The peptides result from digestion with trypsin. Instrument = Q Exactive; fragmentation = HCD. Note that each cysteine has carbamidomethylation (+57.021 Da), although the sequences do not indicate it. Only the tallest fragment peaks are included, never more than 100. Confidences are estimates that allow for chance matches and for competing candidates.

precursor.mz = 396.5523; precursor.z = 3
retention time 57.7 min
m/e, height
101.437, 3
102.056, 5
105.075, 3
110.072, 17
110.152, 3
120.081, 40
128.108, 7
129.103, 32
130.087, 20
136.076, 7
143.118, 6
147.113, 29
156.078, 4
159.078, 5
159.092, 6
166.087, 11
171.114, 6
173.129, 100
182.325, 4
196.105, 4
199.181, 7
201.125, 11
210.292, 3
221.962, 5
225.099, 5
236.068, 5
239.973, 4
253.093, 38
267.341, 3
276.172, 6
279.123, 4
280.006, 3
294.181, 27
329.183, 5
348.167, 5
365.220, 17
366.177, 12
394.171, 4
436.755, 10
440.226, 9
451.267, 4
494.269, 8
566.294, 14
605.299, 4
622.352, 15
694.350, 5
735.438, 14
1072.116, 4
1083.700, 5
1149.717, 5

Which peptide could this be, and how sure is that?
SLDHLGTVAFK (99%)

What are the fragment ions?
a_2 173.129
Imm-F 120.081
DH internal 253.093
y_1-H2O 129.103
y_1 147.113
y_2 294.181
y_1-NH3 130.087
y_3 365.220
Imm-H 110.072
y_6 622.352
y_7 735.438
b_5 566.294
LDH internal 366.177
b_2 201.125
y_8^2 436.755
y_9^2 494.269
LG-CO internal 143.118
LG internal 171.114
y_2-H2O 276.172
GTVA internal 329.183
DH-CO internal 225.099
GT internal 159.078
b_6-H2O 605.299

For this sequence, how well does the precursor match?
Against the calculated m/z of 396.5522, the error is +0.4 ppm.

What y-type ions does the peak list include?
y1, y2, y3, y6, y7, y8 and y9.